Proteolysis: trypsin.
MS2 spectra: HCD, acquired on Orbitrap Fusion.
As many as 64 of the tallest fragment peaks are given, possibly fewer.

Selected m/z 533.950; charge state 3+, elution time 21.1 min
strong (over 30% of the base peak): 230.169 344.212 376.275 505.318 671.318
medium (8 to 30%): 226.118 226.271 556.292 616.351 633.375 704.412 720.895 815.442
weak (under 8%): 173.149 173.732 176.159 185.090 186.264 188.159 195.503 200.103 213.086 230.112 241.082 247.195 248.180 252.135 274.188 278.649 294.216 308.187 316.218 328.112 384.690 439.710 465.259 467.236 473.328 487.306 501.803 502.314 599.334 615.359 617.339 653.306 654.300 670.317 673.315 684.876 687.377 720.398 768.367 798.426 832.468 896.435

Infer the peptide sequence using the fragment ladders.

Precursor: m/z 533.950; charge: 3+; neutral mass: 1598.828 Da.

Reading from the C-terminal end, the y series starts at water plus a proton (19.018):
y1 376.275: +357.257 = K(+229.16)
y2 505.318: +129.043 = E
y3 633.375: +128.057 = Q
y4 704.412: +71.037 = A
y5 832.468: +128.056 = Q
Intact peptide (MH+) less the final y ion: 767.37 = a gap (residues unknown)

b ions read from the N-terminal end; the starting point is a proton (1.007):
b1 344.212: +343.205 = N with the terminal +229.16
b3 556.292: +212.080 = perhaps D + P (order unknown)
b4 671.318: +115.026 = D
b5 768.367: +97.049 = P
b6 896.435: +128.068 = Q

Reading, N- to C-terminus: (+229.16)-N[gap 212.080]DPQAQEK(+229.16) (unresolved stretches are given as masses).

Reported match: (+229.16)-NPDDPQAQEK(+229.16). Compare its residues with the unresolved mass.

212.080: PD, 212.080 by calculation
The peptide's calculated mass is 1598.831 Da.

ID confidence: 99%
Fragment annotation: PD-CO internal = 185.090 | QA internal = 200.103 | PD internal = 213.086 | PQ internal = 226.118 | intact tag = 230.169 | y3-H2O²⁺ = 308.187 | a1 = 316.218 | PDD internal = 328.112 | b1 = 344.212 | y1 = 376.275 | y2-H2O = 487.306 | y2 = 505.318 | b3 = 556.292 | y3-H2O = 615.359 | y3-NH3 = 616.351 | y3 = 633.375 | b4-H2O = 653.306 | b4 = 671.318 | y4 = 704.412 | b5 = 768.367 | y5-NH3 = 815.442 | y5 = 832.468 | b6 = 896.435